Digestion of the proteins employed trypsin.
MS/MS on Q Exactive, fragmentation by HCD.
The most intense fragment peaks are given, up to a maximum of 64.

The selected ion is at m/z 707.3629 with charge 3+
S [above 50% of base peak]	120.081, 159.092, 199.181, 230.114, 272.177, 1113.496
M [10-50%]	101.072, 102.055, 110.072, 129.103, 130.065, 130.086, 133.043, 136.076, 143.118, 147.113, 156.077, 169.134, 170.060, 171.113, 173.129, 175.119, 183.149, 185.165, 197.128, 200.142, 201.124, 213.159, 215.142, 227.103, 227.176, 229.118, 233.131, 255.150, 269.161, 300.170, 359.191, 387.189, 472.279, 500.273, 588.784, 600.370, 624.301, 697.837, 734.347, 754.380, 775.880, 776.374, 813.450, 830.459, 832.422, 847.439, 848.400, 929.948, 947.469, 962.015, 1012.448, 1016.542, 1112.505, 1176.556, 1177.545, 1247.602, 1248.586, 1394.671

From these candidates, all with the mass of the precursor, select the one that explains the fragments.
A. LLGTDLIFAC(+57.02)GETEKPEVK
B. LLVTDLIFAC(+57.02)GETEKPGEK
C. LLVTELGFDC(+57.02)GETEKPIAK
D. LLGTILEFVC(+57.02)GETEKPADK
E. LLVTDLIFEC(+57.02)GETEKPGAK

(A)
In terms of matched b and y ions, the counts are 14 for A, 3 for B, 7 for C, 3 for D and 3 for E.

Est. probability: 0.90
Ion assignments: 102.055 imm. E; 120.081 imm. F; 129.103 y1-H2O; 130.086 y1-NH3; 133.043 imm. C(cam); 147.113 y1; 199.181 a2; 227.176 b2; 359.191 int TEK; 387.189 int LGTD; 472.279 y4; 500.273 b5; 588.784 y10^2; 600.370 y5; 624.301 y11^2; 697.837 y12^2; 754.380 y13^2; 830.459 y7; 947.469 y17^2; 1176.556 y10; 1247.602 y11; 1394.671 y12